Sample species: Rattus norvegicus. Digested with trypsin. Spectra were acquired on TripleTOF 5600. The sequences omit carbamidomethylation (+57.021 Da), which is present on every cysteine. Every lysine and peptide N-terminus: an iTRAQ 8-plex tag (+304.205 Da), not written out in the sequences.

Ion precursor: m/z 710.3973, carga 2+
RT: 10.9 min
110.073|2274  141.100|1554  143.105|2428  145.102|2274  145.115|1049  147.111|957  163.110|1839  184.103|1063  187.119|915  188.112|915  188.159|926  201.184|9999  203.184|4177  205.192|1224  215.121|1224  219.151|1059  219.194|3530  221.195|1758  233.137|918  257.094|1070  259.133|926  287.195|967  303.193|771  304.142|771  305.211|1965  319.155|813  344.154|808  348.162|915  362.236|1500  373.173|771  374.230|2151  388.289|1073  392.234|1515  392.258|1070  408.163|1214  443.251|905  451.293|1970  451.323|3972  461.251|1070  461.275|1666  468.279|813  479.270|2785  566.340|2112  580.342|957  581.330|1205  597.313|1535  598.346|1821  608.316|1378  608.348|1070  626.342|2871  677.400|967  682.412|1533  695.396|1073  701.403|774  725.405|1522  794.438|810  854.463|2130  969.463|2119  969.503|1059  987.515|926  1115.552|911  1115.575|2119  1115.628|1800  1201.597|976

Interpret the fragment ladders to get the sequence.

The precursor has m/z 710.3973 and charge 2+, which gives a neutral mass of 1418.780 Da.

Beginning at water plus a proton (19.018), read the y ions from the C-terminus:
y1 451.323: +432.305 = K(+304.21)
y2 566.340: +115.017 = D
y3 695.396: +129.056 = E
Between the last y ion and the whole peptide (MH+): 724.39 = residues not identified by this step

b series, N-terminal residue first, counted from a proton (1.007):
b2 479.270: +478.263 = maybe S + S, after taking off the terminal +304.21
b3 626.342: +147.072 = F
b4 725.405: +99.063 = V
b5 854.463: +129.058 = E
Subtracting water and the last b ion from MH+: 547.31 = possibly D + K(+304.21)

So far the sequence reads <478.263>FVEDK, with masses in place of the unread parts.

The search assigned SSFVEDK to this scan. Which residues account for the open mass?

(+304.21)-SS weighs 478.269, for the gap of 478.263.
Total: 1418.787 Da calculated, 1418.780 Da from the precursor.

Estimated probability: 0.95
Ion assignments:
m/z 451.32: y(1)
m/z 566.34: y(2)
m/z 695.40: y(3)
m/z 479.27: b(2)
m/z 626.34: b(3)
m/z 725.41: b(4)
m/z 854.46: b(5)
m/z 461.28: b(2)-H2O
m/z 598.35: a(3)
m/z 701.40: p-H2O++
m/z 305.21: cleaved tag